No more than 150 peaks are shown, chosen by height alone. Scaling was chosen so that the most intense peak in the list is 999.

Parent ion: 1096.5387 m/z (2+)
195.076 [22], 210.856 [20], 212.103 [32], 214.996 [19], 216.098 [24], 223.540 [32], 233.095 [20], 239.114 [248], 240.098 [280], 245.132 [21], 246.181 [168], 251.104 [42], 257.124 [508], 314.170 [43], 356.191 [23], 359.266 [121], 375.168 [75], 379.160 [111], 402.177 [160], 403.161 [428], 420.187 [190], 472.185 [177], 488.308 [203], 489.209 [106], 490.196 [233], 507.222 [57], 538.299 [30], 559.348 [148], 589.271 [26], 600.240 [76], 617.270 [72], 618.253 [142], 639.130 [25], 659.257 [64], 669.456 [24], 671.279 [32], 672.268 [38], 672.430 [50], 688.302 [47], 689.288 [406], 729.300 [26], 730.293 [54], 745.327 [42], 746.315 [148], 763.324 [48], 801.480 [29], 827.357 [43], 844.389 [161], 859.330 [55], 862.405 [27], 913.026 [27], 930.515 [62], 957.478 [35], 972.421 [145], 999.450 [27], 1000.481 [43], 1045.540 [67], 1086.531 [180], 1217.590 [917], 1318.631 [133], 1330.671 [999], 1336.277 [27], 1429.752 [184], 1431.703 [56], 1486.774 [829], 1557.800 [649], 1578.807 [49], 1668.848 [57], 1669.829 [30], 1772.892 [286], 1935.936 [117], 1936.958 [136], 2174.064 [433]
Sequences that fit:
1. QQYSQAGVLGDDEELAEIVK	almost certain
Modifications: none
Formula: C94H150N24O36
Theoretical neutral mass: 2191.0645 Da
Precursor mass error: -0.7 ppm
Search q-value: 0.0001
Protein's organism: Nitrososphaera viennensis
Observed mass: 2191.063 Da
Order not fixed by the main ion series: G10-D11, V19-K20
Ions assigned:
| m/z | ion |
|---|---|
| 246.181 | y2 |
| 359.266 | y3 |
| 488.308 | y4 |
| 559.348 | y5 |
| 672.430 | y6 |
| 801.480 | y7 |
| 930.515 | y8 |
| 1045.540 | y9 |
| 1217.590 | y11 |
| 1330.671 | y12 |
| 1429.752 | y13 |
| 1486.774 | y14 |
| 1557.800 | y15 |
| 1772.892 | y17 |
| 257.124 | b2 |
| 420.187 | b3 |
| 507.222 | b4 |
| 862.405 | b8 |
| 1668.848 | y16-NH3 |
| 239.114 | b2-H2O |
| 240.098 | b2-NH3 |
| 402.177 | b3-H2O |
| 403.161 | b3-NH3 |
| 489.209 | b4-H2O |
| 490.196 | b4-NH3 |
| 617.270 | b5-H2O |
| 618.253 | b5-NH3 |
| 688.302 | b6-H2O |
| 689.288 | b6-NH3 |
| 745.327 | b7-H2O |
| 746.315 | b7-NH3 |
| 844.389 | b8-H2O |
| 957.478 | b9-H2O |
| 216.098 | internal SQ |
| 251.104 | internal YS |
| 314.170 | internal ELA |
| 356.191 | internal QAGV |
| 379.160 | internal QYS |

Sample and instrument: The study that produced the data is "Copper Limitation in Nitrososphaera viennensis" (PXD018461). Sample species: Nitrososphaera viennensis EN76. Recorded for this sample: strain: EN76; material: cells; treatment: copper limitation (TETA chelator); time: 13 days; extract: TRIzol protein extract. Peptides were produced with trypsin as the protease. Tandem mass spectra were obtained on Q Exactive Plus. The peak lists were processed by MaxQuant, which moves fragments of known charge to their 1+ m/z.